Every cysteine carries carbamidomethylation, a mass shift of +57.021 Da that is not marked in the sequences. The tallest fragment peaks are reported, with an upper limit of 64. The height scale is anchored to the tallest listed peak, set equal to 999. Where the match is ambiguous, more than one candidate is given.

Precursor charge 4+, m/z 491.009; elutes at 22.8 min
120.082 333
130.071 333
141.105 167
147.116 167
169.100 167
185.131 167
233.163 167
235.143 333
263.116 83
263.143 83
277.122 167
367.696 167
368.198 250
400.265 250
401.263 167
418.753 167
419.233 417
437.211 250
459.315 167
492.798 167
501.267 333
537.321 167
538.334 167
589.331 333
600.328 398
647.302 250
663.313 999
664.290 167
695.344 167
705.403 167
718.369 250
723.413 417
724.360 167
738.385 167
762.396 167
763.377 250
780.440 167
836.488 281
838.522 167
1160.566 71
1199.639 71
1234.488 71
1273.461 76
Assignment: AIHDPEVSEFLSVHPGVK (prob. 90%)
Mods: none
Chemical formula: C89H137N23O27
Theoretical neutral mass: 1960.0054 Da
Bonds covered: 7 of 17
Neutral mass: 1960.007 Da
Order taken from the database: A1-I2, H3-D4, P5-E6, S8-F10, S12-V13, H14-K18
Peak assignments: 663.31 (b6) | 723.41 (y7) | 600.33 (y11++) | 120.08 (imm(F)) | 836.49 (y8) | 437.21 (b4) | 185.13 (b2) | 418.75 (y8++) | 537.32 (y5) | 705.40 (y7-H2O) | 1199.64 (y11)

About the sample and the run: Sample conditions: organism: Schwanniomyces etchellsii; strain: CECT 11406; material: yeast cells. The proteins had been digested by trypsin. The experiment used TripleTOF 6600+ as its mass spectrometer.